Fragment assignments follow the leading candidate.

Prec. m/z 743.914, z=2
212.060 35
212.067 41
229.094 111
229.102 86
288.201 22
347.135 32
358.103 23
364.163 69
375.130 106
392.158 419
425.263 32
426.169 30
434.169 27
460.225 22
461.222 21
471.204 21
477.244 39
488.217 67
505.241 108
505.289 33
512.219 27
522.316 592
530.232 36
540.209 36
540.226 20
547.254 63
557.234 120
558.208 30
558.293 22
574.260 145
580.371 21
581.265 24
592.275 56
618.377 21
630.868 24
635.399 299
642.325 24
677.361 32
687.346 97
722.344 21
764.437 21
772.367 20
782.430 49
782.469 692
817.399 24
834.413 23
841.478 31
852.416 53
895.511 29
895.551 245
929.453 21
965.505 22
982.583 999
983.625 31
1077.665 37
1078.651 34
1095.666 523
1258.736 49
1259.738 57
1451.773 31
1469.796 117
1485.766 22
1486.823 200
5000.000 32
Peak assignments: b2-NH3 212.067, b2 229.094, y2 288.201, a3 364.163, b3-NH3 375.130, b3 392.158, y3 425.263, a4 477.244, b4-NH3 488.217, b4 505.241, y4-NH3 505.289, y4 522.316, b5-H2O 574.260, b5 592.275, y5-NH3 618.377, y5 635.399, b6-H2O 687.346, y6 782.469, b7-H2O 834.413, b7 852.416, y7 895.551, b8 965.505, y8 982.583, y9-H2O 1077.665, y9-NH3 1078.651, y9 1095.666, y10 1258.736, y10 iso1 1259.738, precursor 1486.823
Top candidate: NNYLSIFLPHLR (prob. 0.99)
PTMs: none
Calculated monoisotopic mass: 1485.8092 Da
Explained intensity: 81%
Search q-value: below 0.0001
Precursor neutral mass: 1485.813 Da

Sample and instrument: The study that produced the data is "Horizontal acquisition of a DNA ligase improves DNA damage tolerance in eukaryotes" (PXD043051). Sample origin: Adineta vaga. The proteins were cleaved with trypsin. The instrument was timsTOF Pro.